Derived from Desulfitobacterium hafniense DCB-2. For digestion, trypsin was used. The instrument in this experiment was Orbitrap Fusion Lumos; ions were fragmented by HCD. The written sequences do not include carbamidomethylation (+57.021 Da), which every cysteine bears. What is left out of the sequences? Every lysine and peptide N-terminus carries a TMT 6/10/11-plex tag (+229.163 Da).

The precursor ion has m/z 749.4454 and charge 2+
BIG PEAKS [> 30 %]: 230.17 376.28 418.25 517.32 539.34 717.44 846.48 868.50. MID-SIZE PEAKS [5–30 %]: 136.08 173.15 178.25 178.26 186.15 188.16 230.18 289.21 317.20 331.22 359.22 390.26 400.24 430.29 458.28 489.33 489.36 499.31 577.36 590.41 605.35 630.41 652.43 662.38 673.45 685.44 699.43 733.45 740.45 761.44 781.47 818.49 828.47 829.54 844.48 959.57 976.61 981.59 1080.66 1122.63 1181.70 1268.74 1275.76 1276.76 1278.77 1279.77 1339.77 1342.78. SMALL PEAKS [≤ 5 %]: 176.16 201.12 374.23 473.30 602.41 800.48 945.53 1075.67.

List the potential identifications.
EVFGVM(ox)TLK, probability 0.99

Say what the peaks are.
376.28 [y1]; 489.36 [y2]; 590.41 [y3]; 359.22 [b1]; 458.28 [b2]; 605.35 [b3]; 662.38 [b4]; 761.44 [b5]; 673.45 [y4-CH4SO]; 829.54 [y6-CH4SO]; 976.61 [y7-CH4SO]; 1075.67 [y8-CH4SO]; 844.48 [b6-CH4SO]; 945.53 [b7-CH4SO]; 331.22 [a1]; 430.29 [a2]; 577.36 [a3]; 733.45 [a5]; 717.44 [precursor-CH4SO 2+]; 740.45 [precursor-H2O 2+]; 230.17 [intact tag]